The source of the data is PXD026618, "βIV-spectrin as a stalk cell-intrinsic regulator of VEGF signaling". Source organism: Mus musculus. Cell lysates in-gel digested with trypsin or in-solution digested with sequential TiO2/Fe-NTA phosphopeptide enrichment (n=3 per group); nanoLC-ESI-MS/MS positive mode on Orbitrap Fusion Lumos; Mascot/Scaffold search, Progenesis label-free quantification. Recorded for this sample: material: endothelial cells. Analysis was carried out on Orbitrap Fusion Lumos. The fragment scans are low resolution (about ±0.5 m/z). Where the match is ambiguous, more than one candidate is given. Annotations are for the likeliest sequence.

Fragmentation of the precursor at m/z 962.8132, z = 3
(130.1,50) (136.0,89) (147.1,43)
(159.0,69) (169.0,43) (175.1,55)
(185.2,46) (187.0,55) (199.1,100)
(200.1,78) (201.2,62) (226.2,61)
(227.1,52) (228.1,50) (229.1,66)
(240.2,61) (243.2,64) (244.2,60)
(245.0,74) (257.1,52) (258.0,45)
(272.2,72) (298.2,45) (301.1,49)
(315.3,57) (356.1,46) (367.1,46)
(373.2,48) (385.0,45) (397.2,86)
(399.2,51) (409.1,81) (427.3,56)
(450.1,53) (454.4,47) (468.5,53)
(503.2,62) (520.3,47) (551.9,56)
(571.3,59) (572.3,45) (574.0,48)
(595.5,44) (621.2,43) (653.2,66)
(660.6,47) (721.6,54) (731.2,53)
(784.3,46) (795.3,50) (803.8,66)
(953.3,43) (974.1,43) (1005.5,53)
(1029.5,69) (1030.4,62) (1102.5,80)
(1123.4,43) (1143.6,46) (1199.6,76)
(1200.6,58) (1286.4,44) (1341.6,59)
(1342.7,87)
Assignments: -
First choice: no reliable match
Precursor neutral mass: 2885.418 Da